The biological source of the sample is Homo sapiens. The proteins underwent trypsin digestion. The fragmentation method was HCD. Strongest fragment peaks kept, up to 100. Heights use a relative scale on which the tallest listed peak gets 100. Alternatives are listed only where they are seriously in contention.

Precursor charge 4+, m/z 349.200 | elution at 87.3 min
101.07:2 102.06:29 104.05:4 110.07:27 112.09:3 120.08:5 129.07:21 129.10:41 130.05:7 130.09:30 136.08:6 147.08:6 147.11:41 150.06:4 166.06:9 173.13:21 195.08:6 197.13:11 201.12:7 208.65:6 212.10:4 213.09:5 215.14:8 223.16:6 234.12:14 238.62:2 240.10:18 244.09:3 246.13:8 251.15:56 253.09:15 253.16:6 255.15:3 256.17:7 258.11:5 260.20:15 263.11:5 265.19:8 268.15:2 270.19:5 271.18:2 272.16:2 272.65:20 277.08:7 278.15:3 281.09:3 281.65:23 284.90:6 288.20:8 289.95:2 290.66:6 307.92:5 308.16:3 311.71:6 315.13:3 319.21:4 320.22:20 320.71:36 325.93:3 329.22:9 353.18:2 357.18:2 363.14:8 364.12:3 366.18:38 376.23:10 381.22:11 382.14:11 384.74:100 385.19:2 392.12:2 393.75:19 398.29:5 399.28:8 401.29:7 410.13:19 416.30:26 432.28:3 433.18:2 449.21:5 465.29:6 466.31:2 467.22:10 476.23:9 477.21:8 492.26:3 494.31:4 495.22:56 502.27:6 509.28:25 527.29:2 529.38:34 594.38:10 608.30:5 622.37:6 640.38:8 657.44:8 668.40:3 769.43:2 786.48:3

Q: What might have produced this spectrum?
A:
* LHDELEQIRLK 0.99

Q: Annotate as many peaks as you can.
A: imm Q = 101.07, imm E = 102.06, imm H = 110.07, imm R-NH3 = 112.09, y1-H2O = 129.10, y1-NH3 = 130.09, y1 = 147.11, y3++ = 208.65, a2 = 223.16, internal EQ-H2O = 240.10, b2 = 251.15, internal HD = 253.09, internal EQ = 258.11, y2 = 260.20, y4++ = 265.19, internal IR = 270.19, y5-NH3++ = 320.71, y5++ = 329.22, internal HDE-H2O = 364.12, b3 = 366.18, internal HDE = 382.14, y6-H2O++ = 384.74, y6++ = 393.75, y3-H2O = 398.29, y3 = 416.30, a4 = 467.22, b4-H2O = 477.21, b4 = 495.22, internal EQIR = 527.29, y4 = 529.38, b5 = 608.30, y5 = 657.44, y6 = 786.48